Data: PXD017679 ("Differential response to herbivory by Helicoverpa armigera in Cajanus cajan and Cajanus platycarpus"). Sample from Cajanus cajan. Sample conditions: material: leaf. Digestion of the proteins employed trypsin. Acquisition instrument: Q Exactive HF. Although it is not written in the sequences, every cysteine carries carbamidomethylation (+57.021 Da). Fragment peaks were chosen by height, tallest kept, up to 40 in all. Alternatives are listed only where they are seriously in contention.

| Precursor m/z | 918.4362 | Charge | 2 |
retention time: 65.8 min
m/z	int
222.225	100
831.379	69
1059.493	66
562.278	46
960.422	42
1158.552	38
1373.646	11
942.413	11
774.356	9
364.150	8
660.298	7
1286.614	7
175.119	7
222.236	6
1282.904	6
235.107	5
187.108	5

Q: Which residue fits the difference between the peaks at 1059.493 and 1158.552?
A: For a gap of 99.059, the match is valine (V), with residue mass 99.068.

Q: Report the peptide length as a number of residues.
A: 17 residues.

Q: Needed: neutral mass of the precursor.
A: 1834.858 Da, calculated as (m/z − 1.00728) × 2.

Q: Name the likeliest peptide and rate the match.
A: VSFESQVVEGPN[+0.9840]GGCIR
Estimated probability: 0.99

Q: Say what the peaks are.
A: 831.379 = y8; 1059.493 = y10; 562.278 = y5; 960.422 = y9; 1158.552 = y11; 1373.646 = y13; 942.413 = y9-H2O; 774.356 = y7; 364.150 = internal SFE; 660.298 = b6-H2O; 1286.614 = y12; 175.119 = y1; 235.107 = internal SF; 187.108 = b2

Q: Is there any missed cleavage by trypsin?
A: No missed sites.